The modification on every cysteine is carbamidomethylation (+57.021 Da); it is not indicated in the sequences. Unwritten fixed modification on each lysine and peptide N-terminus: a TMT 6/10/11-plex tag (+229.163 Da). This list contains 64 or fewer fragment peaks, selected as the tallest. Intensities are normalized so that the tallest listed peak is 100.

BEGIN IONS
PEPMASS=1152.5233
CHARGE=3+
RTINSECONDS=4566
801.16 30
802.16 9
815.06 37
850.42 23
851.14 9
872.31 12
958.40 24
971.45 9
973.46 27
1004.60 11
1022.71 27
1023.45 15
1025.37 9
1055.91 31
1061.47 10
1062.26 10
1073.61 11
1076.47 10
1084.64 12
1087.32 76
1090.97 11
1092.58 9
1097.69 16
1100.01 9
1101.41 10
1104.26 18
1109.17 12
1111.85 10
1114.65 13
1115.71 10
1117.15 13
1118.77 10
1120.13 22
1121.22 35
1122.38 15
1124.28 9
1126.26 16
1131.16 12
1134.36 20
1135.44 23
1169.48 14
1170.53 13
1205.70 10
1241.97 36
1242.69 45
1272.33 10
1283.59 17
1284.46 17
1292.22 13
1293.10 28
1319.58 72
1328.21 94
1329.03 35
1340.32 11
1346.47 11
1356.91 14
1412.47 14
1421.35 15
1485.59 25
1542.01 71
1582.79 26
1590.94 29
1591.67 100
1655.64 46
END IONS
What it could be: {"GSGYEMMDHLDYATNEENPVTAGEQIVQQ": "99%"}
Modifications: only the fixed ones | Error: -0.4 ppm | Share of listed intensity explained: 45% | Neutral mass: 3454.548 Da | Order taken from the database: G1-Y12, N15-E16, P19-V20, Q25-V27
Identified fragments:
- y7, 801.16
- y7 isotope, 802.16
- b12^2, 815.06
- b13^2, 850.42
- y8, 872.31
- y9, 973.46
- b16^2, 1022.71
- b17^2, 1087.32
- y11, 1169.48
- y11 isotope, 1170.53
- b20^2, 1241.97
- y12, 1283.59
- b22^2, 1328.21
- b23^2, 1356.91
- b24^2, 1421.35
- b26^2 or y27^2, 1542.01
- b27^2, 1591.67
- y15, 1655.64

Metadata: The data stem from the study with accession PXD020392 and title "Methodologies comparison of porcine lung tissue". The specimen is from Sus scrofa domesticus. Experimental condition: material: lung tissue; tmt mix: control and hydrogen sulfide inhalation lung samples; fraction: fraction 4. Enzyme used for proteolysis: trypsin. The fragmentation method was CID, and the measurements were made on Orbitrap Fusion Lumos. Fragments were measured at unit resolution, so match them within 0.5 m/z.